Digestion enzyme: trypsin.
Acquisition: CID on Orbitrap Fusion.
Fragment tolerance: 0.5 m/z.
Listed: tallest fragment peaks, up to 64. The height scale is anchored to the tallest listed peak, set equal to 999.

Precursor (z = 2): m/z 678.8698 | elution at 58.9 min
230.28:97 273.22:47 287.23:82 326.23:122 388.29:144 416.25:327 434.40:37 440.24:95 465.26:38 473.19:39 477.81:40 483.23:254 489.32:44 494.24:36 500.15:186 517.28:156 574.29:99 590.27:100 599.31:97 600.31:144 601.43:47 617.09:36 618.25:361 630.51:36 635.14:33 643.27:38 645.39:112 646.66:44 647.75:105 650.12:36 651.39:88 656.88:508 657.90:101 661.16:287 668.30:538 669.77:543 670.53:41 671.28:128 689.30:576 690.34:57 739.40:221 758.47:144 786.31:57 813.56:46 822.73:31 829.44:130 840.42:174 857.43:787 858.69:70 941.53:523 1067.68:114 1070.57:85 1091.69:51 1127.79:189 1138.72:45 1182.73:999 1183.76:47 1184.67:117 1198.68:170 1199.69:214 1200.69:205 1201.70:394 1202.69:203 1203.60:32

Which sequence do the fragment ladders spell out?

The neutral mass is 1355.725 Da for the 2+ precursor at m/z 678.8698.

y fragments, read from the C-terminus, starting with one water and one proton (19.018):
y 500.15: +481.13 = an open gap
y 668.30: +168.15 = a gap that fits A + P (order open)
y 739.40: +71.10 = A
y 840.42: +101.02 = T
y 941.53: +101.11 = T
y 1070.57: +129.04 = E
Going from the last y ion to the whole peptide (MH+): 286.16 = G with the terminal +229.16

The b series goes from the N-terminus, and its starting value is a proton (1.007):
b1 287.23: +286.22 = G with the terminal +229.16
b2 416.25: +129.02 = E
b3 517.28: +101.03 = T
b4 618.25: +100.97 = T
b5 689.30: +71.05 = A
b6 786.31: +97.01 = P
b7 857.43: +71.12 = A
b9 1067.68: +210.25 = a gap that fits L/I + P (order open)
b10 1182.73: +115.05 = D
The whole peptide (MH+ - H2O) lies 155.99 above the last b ion, matching R

Together the steps give (+229.16)-GETTAPA[210.25]DR, with each open stretch written as its mass.

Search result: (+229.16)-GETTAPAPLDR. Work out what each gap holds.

210.25 = PL (calculated 210.137)
The whole peptide comes to 1355.725 Da, against 1355.725 measured.

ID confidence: firm, 99%
Assignments: 500.15 y4; 668.30 y6; 739.40 y7; 840.42 y8; 941.53 y9; 1070.57 y10; 287.23 b1; 416.25 b2; 517.28 b3; 618.25 b4; 689.30 b5; 786.31 b6; 857.43 b7; 1067.68 b9; 1182.73 b10; 273.22 y2-NH3; 483.23 y4-NH3; 651.39 y6-NH3; 600.31 b4-H2O; 671.28 b5-H2O; 388.29 a2; 489.32 a3; 590.27 a4; 829.44 a7; 669.77 parent-H2O++; 601.43 b4-H2O iso1; 690.34 b5 iso1; 1183.76 b10 iso1